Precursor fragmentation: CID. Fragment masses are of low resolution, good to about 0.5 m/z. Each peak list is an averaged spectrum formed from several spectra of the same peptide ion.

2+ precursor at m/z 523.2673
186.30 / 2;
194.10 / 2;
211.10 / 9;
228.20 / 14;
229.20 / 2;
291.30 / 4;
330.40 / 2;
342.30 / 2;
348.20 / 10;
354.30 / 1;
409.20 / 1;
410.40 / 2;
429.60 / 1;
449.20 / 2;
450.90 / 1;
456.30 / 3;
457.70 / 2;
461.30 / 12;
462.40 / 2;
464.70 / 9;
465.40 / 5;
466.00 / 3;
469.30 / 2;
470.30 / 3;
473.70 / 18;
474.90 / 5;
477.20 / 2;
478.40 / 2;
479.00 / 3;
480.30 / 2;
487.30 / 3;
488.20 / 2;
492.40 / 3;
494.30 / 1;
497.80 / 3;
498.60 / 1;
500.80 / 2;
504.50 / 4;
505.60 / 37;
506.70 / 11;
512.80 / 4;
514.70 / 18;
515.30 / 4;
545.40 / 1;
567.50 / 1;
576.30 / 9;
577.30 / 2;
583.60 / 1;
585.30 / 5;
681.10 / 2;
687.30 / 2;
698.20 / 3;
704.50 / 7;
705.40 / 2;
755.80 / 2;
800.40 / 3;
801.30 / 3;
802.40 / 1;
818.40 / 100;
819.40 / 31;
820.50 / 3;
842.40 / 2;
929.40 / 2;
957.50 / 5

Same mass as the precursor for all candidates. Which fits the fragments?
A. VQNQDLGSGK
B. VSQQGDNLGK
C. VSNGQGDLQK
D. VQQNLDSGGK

The answer is VQNQDLGSGK, option A.

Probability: 0.99
Ion assignments: b2-NH3 211.10, b2 228.20, y3 291.30, b3 342.30, y4 348.20, y5 461.30, y5 isotope 462.40, y9-H2O++ 464.70, b4 470.30, y9++ 473.70, y6 576.30, y6 isotope 577.30, b5 585.30, y7 704.50, y7 isotope 705.40, y8-H2O 800.40, y8 818.40, y8 isotope 819.40, b8 842.40, y9-NH3 929.40